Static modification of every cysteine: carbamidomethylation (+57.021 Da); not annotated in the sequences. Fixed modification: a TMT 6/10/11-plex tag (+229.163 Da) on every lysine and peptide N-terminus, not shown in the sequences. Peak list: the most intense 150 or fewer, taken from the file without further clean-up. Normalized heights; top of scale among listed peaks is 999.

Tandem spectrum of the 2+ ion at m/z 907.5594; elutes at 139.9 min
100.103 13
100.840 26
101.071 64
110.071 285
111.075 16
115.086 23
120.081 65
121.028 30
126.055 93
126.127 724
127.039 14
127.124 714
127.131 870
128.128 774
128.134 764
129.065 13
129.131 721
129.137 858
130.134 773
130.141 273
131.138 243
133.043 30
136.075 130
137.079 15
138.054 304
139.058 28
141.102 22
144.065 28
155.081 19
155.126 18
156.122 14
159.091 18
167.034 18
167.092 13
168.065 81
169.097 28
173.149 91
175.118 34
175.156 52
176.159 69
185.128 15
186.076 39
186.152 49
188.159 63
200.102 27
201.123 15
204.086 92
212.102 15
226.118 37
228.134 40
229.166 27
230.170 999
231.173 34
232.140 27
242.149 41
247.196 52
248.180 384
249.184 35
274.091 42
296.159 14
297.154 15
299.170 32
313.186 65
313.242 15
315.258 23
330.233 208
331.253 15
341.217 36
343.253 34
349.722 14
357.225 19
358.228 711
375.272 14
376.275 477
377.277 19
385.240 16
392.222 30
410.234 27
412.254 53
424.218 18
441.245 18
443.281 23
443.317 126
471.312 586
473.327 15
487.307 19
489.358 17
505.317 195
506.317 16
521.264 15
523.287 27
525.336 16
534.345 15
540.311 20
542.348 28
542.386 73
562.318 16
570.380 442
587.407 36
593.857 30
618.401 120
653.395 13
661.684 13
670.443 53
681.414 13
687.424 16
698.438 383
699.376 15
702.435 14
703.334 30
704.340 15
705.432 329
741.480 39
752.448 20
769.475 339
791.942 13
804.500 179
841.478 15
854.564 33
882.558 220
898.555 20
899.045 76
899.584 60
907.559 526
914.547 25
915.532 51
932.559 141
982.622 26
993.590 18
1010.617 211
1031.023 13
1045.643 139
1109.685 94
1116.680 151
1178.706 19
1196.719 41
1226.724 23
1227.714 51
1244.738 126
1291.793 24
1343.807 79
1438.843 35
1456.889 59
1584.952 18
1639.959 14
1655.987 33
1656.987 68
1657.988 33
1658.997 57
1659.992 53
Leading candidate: QLVQALQVSLEK (0.99)
PTMs: only the fixed ones
Theoretical neutral mass: 1813.1079 Da
Cleavages seen: 11 of 11
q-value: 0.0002
Protein match: Golgin subfamily A member 3 (Golga3, P55937)
Protein positions: 1168-1179
Protein's organism: Mus musculus
Fragment ions: intact tag 230.170, reporter 127.131, reporter 129.137, reporter 128.128, reporter 130.134, reporter 128.134, reporter 126.127, reporter 129.131, reporter 127.124, b1 358.228, b2 471.312, precursor++ 907.559, y1 376.275, b3 570.380, b4 698.438, b5 769.475, y4 705.432, reporter 130.141, reporter 131.138, b6 882.558, b7 1010.617, a1 330.233, y2 505.317, y5 804.500, y8 1116.680, y6 932.559, y7 1045.643, y9 1244.738, a2 443.317, y3 618.401, b8 1109.685, y10 1343.807, precursor-NH3++ 899.045, a3 542.386, internal-QAL 313.186, imm Q 101.071, y11 1456.889, internal-LVQA 412.254, a4 670.443, y6-NH3 915.532, y9-NH3 1227.714, internal-LQ 242.149, b9 1196.719, internal-VQ 228.134, a5 741.480, internal-LVQ 341.217, b11 1438.843, intact tag iso1 231.173, a6 854.564, internal-VQA 299.170, internal-QA 200.102, a7 982.622, y6-H2O 914.547, b10-H2O 1291.793, y9-H2O 1226.724, b5-NH3 752.448, precursor-H2O++ 898.555, b9-H2O 1178.706, y1 iso1 377.277, y2-H2O 487.307, b7-NH3 993.590, internal-QALQ 441.245, y2 iso1 506.317, y4-H2O 687.424, internal-AL 185.128, internal-SL 201.123, b4-NH3 681.414

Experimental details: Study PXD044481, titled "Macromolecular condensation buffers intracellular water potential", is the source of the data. Organism: Mus musculus. Experimental condition: material: primary lung fibroblasts; tmt channels: control, hypoosmotic, hyperosmotic, low temperature, high temperature (duplicates) mixed in one run. Digested with trypsin. Instrument and fragmentation method: Q Exactive, HCD.